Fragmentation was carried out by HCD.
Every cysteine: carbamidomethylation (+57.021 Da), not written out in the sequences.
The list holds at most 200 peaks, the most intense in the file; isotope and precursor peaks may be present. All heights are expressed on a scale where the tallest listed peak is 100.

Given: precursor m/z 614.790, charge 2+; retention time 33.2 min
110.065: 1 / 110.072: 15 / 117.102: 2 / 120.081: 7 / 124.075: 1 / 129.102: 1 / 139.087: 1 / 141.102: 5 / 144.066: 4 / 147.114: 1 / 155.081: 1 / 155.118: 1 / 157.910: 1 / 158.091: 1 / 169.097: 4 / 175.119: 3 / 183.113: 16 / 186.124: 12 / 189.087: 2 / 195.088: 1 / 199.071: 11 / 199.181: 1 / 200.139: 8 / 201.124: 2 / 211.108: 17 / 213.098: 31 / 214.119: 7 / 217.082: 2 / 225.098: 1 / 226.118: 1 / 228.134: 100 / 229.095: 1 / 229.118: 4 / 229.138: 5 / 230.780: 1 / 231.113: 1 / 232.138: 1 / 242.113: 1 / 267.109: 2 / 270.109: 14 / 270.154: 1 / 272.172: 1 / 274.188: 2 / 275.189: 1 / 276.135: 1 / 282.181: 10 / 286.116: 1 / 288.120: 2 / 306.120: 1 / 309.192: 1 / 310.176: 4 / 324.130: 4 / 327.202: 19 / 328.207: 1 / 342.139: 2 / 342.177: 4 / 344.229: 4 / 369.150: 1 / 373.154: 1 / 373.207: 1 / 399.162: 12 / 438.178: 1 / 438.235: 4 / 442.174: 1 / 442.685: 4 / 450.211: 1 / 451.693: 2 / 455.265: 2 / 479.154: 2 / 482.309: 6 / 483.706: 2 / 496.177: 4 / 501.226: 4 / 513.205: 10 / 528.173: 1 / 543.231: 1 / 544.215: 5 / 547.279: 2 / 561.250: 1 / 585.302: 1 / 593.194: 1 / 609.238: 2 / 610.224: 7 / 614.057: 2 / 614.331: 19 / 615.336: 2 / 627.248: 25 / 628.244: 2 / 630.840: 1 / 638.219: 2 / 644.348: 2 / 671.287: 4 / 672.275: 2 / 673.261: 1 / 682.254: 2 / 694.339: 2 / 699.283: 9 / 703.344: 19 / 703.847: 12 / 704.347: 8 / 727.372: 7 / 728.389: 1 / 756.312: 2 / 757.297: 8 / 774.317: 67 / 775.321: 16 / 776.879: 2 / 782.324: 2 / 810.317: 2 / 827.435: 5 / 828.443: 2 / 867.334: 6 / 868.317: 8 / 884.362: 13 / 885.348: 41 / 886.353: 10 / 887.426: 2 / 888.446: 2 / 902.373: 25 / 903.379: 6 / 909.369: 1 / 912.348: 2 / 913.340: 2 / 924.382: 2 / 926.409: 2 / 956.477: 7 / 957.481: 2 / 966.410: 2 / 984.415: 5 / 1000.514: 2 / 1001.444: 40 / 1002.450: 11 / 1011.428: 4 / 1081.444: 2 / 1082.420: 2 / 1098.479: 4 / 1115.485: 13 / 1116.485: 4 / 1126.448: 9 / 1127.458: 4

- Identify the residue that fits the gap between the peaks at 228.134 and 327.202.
  The residue matching the gap of 99.068 is valine (V), residue mass 99.068.

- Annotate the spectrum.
  y2 +HG (213.098), y3 +E (342.139), y4 +G (399.162), y5 +N (513.205), y6 +N (627.248), y7 +F (774.317), y8 +Q (902.373), y8²⁺ (451.693), y9 +V (1001.444), y9²⁺ (501.226), y10 +N (1115.485), b2 +IN (228.134), b3 +V (327.202), b4 +Q (455.265), y2-H2O (195.088), y3-H2O (324.130), y5-NH3 (496.177), y6-H2O (609.238), y6-NH3 (610.224), y7-H2O (756.312), y8-H2O (884.362), y8-NH3 (885.348), y8-H2O²⁺ (442.685), y9-NH3 (984.415), b2-NH3 (211.108), b3-H2O (309.192), b3-NH3 (310.176), b4-NH3 (438.235), b5-NH3 (585.302), a2 (200.139), int. NV-CO (186.124), int. NV (214.119), int. NN (229.095), int. EH (267.109), int. QF (276.135), int. NNG (286.116), int. NVQ (342.177), H immonium (110.072), F immonium (120.081), b2 M+1 (229.138), b3 M+1 (328.207), y7 M+1 (775.321), y8-NH3 M+1 (886.353), y8 M+1 (903.379), y9 M+1 (1002.450), y10 M+1 (1116.485)

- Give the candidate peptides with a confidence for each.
  INVQFNNGEHG
How sure: secure, 99%

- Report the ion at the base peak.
  The ion at m/z 228.134 is b2, corresponding to the first 2 residues (IN), charge 1+.

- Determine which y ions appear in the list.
  y2, y3, y4, y5, y6, y7, y8, y9 and y10.

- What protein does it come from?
  Ectonucleotide pyrophosphatase/phosphodiesterase family member 7 (ENPP7, Q6UWV6), residues 344 to 354.